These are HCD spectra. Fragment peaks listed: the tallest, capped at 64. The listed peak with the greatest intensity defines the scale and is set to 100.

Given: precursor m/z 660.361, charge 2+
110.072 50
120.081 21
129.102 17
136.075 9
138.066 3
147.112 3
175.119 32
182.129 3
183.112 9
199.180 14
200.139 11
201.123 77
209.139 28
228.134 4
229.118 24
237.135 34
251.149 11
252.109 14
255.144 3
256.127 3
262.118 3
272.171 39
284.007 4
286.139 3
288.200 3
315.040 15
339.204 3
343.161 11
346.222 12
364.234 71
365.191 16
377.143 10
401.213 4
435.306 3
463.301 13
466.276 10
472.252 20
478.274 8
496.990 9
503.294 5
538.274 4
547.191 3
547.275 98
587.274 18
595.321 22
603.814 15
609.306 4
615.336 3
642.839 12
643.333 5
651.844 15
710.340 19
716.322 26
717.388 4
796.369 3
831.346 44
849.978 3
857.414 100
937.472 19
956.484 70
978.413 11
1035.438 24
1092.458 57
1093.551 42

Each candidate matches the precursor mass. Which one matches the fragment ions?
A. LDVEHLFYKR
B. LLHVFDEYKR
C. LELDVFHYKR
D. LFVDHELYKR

(B)
How many b and y ions match? 4 for A, 11 for B, 4 for C and 3 for D.

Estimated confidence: 0.99
Identified fragments: 857.414 [y6]; 547.275 [y8++]; 364.234 [b3]; 956.484 [y7]; 110.072 [Imm-H]; 1093.551 [y8]; 237.135 [int(HV)]; 175.119 [y1]; 209.139 [int(HV-CO)]; 595.321 [y4]; 120.081 [Imm-F]; 710.340 [y5]; 651.844 [prec-NH3++]; 603.814 [y9++]; 199.180 [a2]; 463.301 [b4]; 346.222 [b3-H2O]; 251.149 [int(LH)]; 466.276 [y3]; 136.075 [Imm-Y]; 538.274 [y8-H2O++]; 435.306 [a4]